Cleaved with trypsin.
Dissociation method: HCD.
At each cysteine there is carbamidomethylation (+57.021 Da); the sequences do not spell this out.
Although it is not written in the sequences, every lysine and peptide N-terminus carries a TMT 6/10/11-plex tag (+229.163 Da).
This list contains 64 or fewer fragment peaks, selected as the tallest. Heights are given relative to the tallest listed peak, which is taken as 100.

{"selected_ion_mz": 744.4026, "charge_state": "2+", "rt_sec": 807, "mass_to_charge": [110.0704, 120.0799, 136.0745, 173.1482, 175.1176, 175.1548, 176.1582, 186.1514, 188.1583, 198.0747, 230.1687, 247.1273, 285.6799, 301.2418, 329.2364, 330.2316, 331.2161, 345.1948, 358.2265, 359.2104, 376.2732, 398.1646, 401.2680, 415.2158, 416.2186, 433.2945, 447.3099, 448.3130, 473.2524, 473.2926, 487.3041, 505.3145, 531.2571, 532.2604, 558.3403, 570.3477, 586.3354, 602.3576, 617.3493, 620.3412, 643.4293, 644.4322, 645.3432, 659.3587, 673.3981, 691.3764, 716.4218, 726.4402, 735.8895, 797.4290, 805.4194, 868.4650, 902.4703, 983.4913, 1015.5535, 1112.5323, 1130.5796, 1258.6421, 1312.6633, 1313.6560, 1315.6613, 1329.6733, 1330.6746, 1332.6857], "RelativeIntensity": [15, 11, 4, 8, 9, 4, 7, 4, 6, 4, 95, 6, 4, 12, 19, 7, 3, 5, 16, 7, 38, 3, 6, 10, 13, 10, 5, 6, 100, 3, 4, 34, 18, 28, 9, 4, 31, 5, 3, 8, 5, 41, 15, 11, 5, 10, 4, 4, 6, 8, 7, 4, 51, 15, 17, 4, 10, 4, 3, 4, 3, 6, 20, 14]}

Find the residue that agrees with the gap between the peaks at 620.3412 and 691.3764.
Here the gap is 71.0352, a match for alanine (A) with its residue mass of 71.0371.

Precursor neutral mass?
1486.791 Da, the result of (m/z minus 1.00728) times 2.

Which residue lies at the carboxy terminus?
Lysine (K)

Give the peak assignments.
376.2732 [y1 +K], 505.3145 [y2 +E], 620.3412 [y3 +D], 691.3764 [y4 +A], 805.4194 [y5 +N], 902.4703 [y6 +P], 1015.5535 [y7 +L], 1130.5796 [y8 +D], 358.2265 [b1 +Q], 473.2524 [b2 +D], 586.3354 [b3 +L], 797.4290 [b5 +PN], 868.4650 [b6 +A], 983.4913 [b7 +D], 1112.5323 [b8 +E], 487.3041 [y2-H2O], 330.2316 [a1], 558.3403 [a3], 735.8895 [p-NH3(2+)], 398.1646 [PNAD internal], 230.1687 [intact tag]

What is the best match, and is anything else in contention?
{"QDLPNADEK": "99%"}

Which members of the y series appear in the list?
y1, y2, y3, y4, y5, y6, y7 and y8.

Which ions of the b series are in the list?
b1, b2, b3, b5, b6, b7 and b8.